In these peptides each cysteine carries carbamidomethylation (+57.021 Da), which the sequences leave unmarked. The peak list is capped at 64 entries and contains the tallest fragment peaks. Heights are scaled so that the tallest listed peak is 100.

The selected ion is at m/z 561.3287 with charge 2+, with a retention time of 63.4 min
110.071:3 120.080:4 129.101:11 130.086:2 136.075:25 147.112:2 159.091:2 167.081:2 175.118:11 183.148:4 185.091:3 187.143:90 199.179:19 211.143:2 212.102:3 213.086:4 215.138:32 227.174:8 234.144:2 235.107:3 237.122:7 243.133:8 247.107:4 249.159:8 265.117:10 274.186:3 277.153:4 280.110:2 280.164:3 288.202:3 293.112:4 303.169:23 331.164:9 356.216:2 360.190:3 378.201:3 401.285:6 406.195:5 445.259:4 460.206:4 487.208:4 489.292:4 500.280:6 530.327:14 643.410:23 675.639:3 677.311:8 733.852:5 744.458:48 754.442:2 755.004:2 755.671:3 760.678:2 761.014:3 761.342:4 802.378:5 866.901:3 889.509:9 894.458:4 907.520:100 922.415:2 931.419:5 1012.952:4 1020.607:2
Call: TLYTLELLR [confident, 99%]
PTMs: none
Monoisotopic mass: 1120.6492 Da
Precursor mass error: -5.7 ppm
Matched intensity: 72%
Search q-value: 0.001
Measured neutral mass: 1120.643 Da
Specificity: one end was not made by the enzyme
Order not shown by the fragments: none
Peak identities:
175.12 y1+
288.20 y2+
401.29 y3+
530.33 y4+
643.41 y5+
744.46 y6+
907.52 y7+
1020.61 y8+
215.14 b2+
378.20 b3+
889.51 y7-H2O+
445.26 y7-H2O++
360.19 b3-H2O+
187.14 a2+
199.18 internal LL-CO
227.17 internal LL
237.12 internal YT-CO
243.13 internal LE
247.11 internal YT-H2O
249.16 internal LY-CO
265.12 internal YT
277.15 internal LY
356.22 internal LEL
136.08 immonium Y

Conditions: Proteolytic enzyme: trypsin. Run on Orbitrap Fusion Lumos, fragmented with HCD.